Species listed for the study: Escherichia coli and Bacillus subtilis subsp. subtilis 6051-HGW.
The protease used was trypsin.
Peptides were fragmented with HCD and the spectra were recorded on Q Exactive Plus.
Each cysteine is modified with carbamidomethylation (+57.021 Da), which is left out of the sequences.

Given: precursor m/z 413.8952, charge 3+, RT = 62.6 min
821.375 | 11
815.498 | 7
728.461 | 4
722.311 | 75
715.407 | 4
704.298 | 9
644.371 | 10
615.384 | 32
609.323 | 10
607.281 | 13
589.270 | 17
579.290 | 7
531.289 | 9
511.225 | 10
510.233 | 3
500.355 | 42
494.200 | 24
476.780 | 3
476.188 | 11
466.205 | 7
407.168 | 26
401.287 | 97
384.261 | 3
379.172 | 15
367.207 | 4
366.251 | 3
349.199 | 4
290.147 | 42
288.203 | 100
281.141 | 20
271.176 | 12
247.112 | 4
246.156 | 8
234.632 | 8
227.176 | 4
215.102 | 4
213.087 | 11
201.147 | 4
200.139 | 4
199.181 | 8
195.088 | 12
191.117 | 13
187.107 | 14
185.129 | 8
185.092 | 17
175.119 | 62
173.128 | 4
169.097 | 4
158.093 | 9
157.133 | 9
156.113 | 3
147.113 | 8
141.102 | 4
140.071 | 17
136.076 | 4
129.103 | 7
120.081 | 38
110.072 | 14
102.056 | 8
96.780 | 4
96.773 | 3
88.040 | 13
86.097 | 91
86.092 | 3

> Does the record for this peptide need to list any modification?
Nope.

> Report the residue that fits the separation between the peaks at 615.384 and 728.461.
The separation is 113.077, consistent with leucine or isoleucine (L/I) at residue mass 113.084.

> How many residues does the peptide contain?
Number of residues: 11.

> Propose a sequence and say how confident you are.
ETGHSIDVLLR (high)

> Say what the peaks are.
y2+ at 288.203, y3+ at 401.287, imm(L/I) at 86.097, b7-H2O+ at 722.311, y1+ at 175.119, y4+ at 500.355, y5+ at 615.384, b4-H2O+ at 407.168, b5-H2O+ at 494.200, int DV-CO at 187.107, imm(H) at 110.072, imm(D) at 88.040, b6-H2O+ at 607.281, y2-NH3+ at 271.176, int GH at 195.088, b8-H2O+ at 821.375, b2-H2O+ at 213.087, y1-NH3+ at 158.093, a1+ at 102.056, int LL-CO at 199.181, y7+ at 815.498, y3++ at 201.147, int LL at 227.176, int DV at 215.102, y6+ at 728.461, y3-NH3+ at 384.261, y8++ at 476.780